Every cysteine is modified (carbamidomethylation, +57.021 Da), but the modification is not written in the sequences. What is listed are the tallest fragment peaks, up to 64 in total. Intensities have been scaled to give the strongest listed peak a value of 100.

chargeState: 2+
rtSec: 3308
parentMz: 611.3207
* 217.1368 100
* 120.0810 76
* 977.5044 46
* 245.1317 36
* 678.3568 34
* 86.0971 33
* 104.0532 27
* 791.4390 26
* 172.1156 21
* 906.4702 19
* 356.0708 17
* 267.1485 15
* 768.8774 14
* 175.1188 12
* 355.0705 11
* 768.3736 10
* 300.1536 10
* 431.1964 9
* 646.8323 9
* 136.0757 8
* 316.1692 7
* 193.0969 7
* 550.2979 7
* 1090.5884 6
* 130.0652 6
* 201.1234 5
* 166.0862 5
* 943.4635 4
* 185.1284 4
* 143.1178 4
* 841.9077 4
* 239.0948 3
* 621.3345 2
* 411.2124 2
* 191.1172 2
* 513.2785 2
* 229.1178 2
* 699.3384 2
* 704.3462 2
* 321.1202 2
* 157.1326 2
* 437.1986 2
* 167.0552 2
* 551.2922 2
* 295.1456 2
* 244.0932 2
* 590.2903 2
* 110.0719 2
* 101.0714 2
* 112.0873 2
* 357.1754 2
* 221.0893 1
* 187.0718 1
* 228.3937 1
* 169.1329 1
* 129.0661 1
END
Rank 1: MLADIGARDLF
Match probability: 99%
PTMs: none
Molecular formula: C54H88N14O16S
Calculated mass: 1220.6223 Da
Precursor error: +3.7 ppm
Bond coverage: 9 of 10
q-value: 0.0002
Organism: Caulobacter vibrioides
Precursor neutral mass: 1220.627 Da
Peptide ends: one end was not made by the enzyme
Labelled peaks:
217.1368 a2
120.0810 imm(F)
977.5044 y9
245.1317 b2
678.3568 y6
86.0971 imm(L/I)
104.0532 imm(M)
791.4390 y7
906.4702 y8
300.1536 LAD internal
431.1964 b4
316.1692 b3
550.2979 y4
1090.5884 y10
201.1234 DI-CO internal
166.0862 y1
943.4635 b9
185.1284 LA internal
621.3345 y5
229.1178 DI internal
157.1326 LA-CO internal
101.0714 GA-CO internal
112.0873 imm(R-NH3)
357.1754 ADIG internal
187.0718 AD internal
129.0661 GA internal

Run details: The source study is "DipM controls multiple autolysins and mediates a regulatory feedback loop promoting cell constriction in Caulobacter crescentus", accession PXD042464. The sample was taken from Caulobacter vibrioides. Formaldehyde-crosslinked cells grown in M2G with xylose were lysed (French press, Triton X-100), anti-FLAG magnetic bead pull-down, on-bead trypsin digestion, C18 cleanup, LC-MS/MS on Q Exactive Plus. Conditions of this sample: strain: NA1000 derivative; material: cells; extract: anti-FLAG co-immunoprecipitation after formaldehyde crosslinking. The protease here was trypsin. Spectra from Q Exactive Plus, fragmentation method HCD.